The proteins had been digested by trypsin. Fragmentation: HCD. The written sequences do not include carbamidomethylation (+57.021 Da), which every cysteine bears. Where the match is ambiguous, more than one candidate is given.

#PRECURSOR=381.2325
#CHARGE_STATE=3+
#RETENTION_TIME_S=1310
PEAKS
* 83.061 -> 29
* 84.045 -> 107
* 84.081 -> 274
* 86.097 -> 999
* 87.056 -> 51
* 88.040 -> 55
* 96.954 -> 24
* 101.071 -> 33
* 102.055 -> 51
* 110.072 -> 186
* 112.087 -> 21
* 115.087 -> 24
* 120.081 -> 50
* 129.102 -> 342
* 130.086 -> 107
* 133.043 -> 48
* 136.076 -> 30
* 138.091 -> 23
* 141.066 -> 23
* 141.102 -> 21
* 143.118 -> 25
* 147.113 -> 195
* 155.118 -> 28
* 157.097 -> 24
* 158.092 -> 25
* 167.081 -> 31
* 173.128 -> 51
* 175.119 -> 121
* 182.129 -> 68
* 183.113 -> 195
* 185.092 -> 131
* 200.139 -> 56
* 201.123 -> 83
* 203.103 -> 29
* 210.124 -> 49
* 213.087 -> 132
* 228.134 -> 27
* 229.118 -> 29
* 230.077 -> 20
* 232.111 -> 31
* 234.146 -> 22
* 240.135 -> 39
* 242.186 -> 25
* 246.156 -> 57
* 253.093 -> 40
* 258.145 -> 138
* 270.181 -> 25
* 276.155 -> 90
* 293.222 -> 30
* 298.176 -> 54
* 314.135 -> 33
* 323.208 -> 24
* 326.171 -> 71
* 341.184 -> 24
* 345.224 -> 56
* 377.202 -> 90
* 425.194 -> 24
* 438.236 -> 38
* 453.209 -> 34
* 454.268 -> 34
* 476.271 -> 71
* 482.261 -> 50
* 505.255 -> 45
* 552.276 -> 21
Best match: LKPDLVVTEK - almost certain, 99%
Calculated mass: 1140.6754 Da
Fragment assignments: 86.097 is imm. L/I | 129.102 is y1-H2O+ | 84.081 is imm. K-NH3 | 147.113 is y1+ | 258.145 is y2-H2O+ | 84.045 is imm. E-H2O | 130.086 is y1-NH3+ | 276.155 is y2+ | 377.202 is y3+ | 476.271 is y4+ | 326.171 is int. PDL | 88.040 is imm. D | 102.055 is imm. E | 454.268 is b4+ | 242.186 is b2+ | 341.184 is int. KPD